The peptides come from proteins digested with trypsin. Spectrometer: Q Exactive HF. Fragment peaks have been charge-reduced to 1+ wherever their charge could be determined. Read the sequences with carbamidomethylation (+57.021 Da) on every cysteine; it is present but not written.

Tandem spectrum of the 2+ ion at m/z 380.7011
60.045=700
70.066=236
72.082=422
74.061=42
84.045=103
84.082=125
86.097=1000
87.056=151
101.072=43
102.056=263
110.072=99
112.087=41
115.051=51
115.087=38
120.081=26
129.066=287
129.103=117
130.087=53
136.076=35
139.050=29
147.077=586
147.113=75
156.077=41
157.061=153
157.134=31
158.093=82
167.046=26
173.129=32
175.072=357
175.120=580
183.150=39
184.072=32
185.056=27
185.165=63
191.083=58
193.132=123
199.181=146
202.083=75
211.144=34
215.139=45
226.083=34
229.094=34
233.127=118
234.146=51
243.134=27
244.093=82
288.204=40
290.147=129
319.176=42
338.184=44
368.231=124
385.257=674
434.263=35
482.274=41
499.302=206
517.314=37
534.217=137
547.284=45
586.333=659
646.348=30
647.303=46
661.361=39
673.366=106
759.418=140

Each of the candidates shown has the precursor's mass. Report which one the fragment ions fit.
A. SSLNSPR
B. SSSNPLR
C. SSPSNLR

B: SSSNPLR. Matching the b and y ions to the spectrum gives 4 for A, 7 for B and 5 for C.

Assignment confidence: 0.99
Fragment ions: y1 = 175.120; y2 = 288.204; y3 = 385.257; y4 = 499.302; y5 = 586.333; y6 = 673.366; b2 = 175.072; y1-17 = 158.093; y3-17 = 368.231; y4-17 = 482.274; b2-18 = 157.061; b3-18 = 244.093; a1 = 60.045; a2 = 147.077; internal PL-28 = 183.150; internal SN-18 = 184.072; internal SN = 202.083; internal PL = 211.144; Imm-P = 70.066; Imm-L/I = 86.097; Imm-N = 87.056; Imm-R-17 = 112.087